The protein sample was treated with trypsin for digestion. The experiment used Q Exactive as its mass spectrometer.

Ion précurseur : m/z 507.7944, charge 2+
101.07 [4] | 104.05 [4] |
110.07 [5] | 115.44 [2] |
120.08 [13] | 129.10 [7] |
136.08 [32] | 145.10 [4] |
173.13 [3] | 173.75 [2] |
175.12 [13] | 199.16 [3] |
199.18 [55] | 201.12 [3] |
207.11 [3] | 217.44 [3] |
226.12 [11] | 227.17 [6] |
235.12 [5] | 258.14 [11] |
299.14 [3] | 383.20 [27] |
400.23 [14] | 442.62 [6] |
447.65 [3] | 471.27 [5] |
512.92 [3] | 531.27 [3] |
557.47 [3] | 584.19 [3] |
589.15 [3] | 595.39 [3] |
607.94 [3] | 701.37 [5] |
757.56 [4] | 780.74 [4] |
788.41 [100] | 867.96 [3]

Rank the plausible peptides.
LISGIMPQR - 98%

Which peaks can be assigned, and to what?
788.41 → y7
199.18 → a2
383.20 → y3-17
400.23 → y3
175.12 → y1
226.12 → internal PQ
258.14 → internal ISG
227.17 → b2
701.37 → y6
101.07 → imm Q
104.05 → imm M
531.27 → y4
201.12 → internal IS
173.13 → internal IS-28

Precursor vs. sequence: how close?
Against the calculated m/z of 507.7919, the error is +5.0 ppm.

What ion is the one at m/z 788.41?
m/z 788.41 is y7: the last 7 residues (SGIMPQR), charge 1+.